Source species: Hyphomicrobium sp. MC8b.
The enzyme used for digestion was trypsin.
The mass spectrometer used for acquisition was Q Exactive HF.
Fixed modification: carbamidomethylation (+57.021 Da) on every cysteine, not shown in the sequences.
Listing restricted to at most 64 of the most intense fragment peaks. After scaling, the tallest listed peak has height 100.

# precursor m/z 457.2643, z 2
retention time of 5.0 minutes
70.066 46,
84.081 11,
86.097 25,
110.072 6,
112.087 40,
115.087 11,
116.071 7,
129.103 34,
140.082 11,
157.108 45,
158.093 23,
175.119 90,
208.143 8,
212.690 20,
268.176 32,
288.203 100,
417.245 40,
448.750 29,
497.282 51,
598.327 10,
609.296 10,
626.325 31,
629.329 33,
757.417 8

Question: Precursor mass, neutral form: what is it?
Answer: Multiplying (m/z − 1.00728) by 2 gives a neutral mass of 912.514 Da.

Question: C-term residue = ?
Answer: Residue: arginine (R).

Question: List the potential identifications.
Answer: RKPDELR
Estimated probability: 0.99

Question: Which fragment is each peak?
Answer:
70.07	Imm-P
84.08	Imm-K-NH3
86.10	Imm-L/I
112.09	Imm-R-NH3
157.11	y1-H2O
158.09	y1-NH3
175.12	y1
268.18	b2-NH3
288.20	y2
417.25	y3
448.75	parent-NH3++
497.28	b4
598.33	a5
609.30	b5-NH3
626.33	b5
629.33	y5
757.42	y6

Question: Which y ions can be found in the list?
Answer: y1, y2, y3, y5 and y6.

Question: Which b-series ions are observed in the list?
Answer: b4 and b5.

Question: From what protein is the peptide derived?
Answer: Ribonuclease PH (rph, A0A1I7NTC7, Hyphomicrobium facile), residues 6 to 12 (other genes whose proteins hold it: 1).